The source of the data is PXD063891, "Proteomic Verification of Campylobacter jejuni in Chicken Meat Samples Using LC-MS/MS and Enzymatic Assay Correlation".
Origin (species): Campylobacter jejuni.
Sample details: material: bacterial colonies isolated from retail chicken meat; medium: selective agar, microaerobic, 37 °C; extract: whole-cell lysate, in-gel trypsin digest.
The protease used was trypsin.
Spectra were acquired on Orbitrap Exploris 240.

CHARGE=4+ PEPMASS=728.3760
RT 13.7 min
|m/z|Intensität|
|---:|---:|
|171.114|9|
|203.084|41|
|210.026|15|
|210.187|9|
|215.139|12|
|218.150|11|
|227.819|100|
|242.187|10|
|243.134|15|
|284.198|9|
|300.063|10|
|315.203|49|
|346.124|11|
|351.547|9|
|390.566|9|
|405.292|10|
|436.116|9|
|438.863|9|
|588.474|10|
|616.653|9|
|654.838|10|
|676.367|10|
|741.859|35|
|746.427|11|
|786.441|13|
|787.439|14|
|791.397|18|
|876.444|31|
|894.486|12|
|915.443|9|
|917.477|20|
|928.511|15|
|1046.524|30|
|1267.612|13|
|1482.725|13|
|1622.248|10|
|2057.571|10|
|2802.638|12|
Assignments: {"y(2)": 218.150, "y(3)": 315.203, "y(6)": 676.367, "y(13)": 1482.725, "y(13)(2+)": 741.859, "y(14)(2+)": 791.397, "y(16)(2+)": 876.444, "b(2)": 171.114, "b(8)": 786.441, "b(9)": 917.477, "b(10)": 1046.524, "y(7)-NH3": 787.439, "internal LGL": 284.198, "internal SEE": 346.124}
Candidate: GISLKESAMELGLVSEEDFAKFVDPAK
Certainty: 90%
Modified residues: none; Monoisotopic mass: 2909.4732 Da; Precursor mass error: +0.6 ppm; Matched intensity: 42%; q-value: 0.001; Species: Campylobacter jejuni